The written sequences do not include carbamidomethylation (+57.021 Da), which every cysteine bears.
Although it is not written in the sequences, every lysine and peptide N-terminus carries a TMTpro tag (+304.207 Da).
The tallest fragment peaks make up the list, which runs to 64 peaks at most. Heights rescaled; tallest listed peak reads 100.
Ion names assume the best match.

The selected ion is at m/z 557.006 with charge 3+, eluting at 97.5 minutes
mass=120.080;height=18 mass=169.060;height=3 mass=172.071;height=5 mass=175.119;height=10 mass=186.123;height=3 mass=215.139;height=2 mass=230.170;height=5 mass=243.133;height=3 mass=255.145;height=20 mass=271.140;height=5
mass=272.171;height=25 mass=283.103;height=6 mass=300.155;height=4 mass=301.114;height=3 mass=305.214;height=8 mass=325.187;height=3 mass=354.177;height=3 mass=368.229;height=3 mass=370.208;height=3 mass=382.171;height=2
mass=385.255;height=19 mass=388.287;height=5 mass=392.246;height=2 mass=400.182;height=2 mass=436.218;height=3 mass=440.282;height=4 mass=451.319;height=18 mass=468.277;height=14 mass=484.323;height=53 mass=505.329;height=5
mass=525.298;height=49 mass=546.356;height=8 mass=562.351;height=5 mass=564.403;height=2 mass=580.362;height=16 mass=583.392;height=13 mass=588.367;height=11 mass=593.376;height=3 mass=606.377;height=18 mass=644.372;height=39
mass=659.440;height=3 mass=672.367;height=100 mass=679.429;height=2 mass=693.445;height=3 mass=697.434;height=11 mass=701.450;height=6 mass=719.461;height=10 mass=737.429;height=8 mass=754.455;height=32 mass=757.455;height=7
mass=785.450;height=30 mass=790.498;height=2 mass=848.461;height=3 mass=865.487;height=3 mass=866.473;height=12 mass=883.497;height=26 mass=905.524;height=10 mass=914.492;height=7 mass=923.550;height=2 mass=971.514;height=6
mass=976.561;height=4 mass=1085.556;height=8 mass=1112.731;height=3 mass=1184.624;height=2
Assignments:
451.32 y1+ +K
580.36 y2+ +E
693.45 y3+ +L
392.25 b1+ +S
505.33 b2+ +L
606.38 b3+ +T
719.46 b4+ +L
790.50 b5+ +A
905.52 b6+ +D
976.56 b7+ +A
562.35 y2-H2O+
588.37 b3-H2O+
701.45 b4-H2O+
305.21 intact tag
Suggested sequence: SLTLADALEK [firm, 99%]
Mods: only the fixed ones | Formula: C62[13C]14H131N13[15N]4O23 | Monoisotopic mass: 1667.9955 Da | Share of listed intensity explained: 16% | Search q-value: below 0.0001 | Species: Mus musculus | Observed mass: 1667.996 Da | Residues whose order the peaks leave open: none
Apparently also in the isolation window: YGFIEGNVVIPR (3+), giving y1+ 175.12, y2+ 272.17, y3+ 385.26, y4+ 484.32, b2+ 525.30, y5+ 583.39, b3+ 672.37, y6+ 697.43, y7+ 754.46, b4+ 785.45, y8+ 883.50, b5+ 914.49, b6+ 971.51, b7+ 1085.56, b8+ 1184.62

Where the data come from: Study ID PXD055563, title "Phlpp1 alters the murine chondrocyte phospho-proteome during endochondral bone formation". The sample derives from Mus musculus. Digestion protease: trypsin. Recorded on Orbitrap Fusion Lumos.